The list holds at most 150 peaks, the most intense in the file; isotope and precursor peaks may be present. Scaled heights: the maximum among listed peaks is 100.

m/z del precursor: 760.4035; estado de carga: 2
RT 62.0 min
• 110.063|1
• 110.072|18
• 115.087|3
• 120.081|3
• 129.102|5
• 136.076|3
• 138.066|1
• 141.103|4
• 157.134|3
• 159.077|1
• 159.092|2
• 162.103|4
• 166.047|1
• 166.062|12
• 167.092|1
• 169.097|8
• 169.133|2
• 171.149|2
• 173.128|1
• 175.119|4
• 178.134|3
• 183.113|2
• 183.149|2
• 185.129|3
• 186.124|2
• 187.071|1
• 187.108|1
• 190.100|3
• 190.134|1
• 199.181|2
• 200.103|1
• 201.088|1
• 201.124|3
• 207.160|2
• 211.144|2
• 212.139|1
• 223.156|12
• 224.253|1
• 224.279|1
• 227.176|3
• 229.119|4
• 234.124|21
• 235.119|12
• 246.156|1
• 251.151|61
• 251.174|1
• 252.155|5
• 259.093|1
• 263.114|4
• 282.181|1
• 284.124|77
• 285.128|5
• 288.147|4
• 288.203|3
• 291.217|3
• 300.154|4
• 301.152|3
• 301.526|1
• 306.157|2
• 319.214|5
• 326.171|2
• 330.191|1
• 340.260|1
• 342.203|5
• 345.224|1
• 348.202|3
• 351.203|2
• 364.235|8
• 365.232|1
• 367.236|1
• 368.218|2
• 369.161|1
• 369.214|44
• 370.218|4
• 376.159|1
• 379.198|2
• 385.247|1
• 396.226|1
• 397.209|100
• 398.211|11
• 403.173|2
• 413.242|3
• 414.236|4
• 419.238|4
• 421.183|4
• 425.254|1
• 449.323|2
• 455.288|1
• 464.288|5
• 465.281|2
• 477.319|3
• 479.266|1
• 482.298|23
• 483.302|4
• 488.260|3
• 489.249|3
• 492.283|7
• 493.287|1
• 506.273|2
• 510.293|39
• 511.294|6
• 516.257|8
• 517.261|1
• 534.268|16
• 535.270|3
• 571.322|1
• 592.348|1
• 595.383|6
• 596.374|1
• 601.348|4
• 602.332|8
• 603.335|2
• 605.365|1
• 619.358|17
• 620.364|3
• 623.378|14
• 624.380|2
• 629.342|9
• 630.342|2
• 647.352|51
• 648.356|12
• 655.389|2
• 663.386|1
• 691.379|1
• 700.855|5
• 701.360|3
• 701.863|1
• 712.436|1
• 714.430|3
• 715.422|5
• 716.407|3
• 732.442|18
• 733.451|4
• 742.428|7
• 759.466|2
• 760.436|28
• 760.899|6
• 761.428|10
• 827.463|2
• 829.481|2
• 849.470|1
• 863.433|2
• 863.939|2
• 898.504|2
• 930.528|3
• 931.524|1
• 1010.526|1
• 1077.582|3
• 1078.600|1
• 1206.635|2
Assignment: LAEEFTLEELVAR, probability 0.90
Modified residues: none
Chemical formula: C68H110N16O23
Calculated mass: 1518.7930 Da
Share of listed intensity explained: 2%
Cleavages seen: 7 of 12
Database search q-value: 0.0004
Protein match: Uncharacterized protein (OGH68_12150, A0ABY6I598)
Organism: Streptomyces peucetius
Neutral mass: 1518.792 Da
Stretches of unproven order: L1-A2, E4-F5, L7-L10
Matched peaks: 175.119: y_1+; 246.156: y_2+; 345.224: y_3+; 829.481: y_7+; 930.528: y_8+; 1206.635: y_10+; 185.129: b_2+; 157.134: a_2+; 120.081: immonium F; 931.524: y_8+ 13C

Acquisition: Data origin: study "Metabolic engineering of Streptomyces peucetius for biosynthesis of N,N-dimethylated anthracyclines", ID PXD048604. The material is from Streptomyces peucetius subsp. caesius. Proteins were digested with trypsin. Measured on Q Exactive HF (HCD).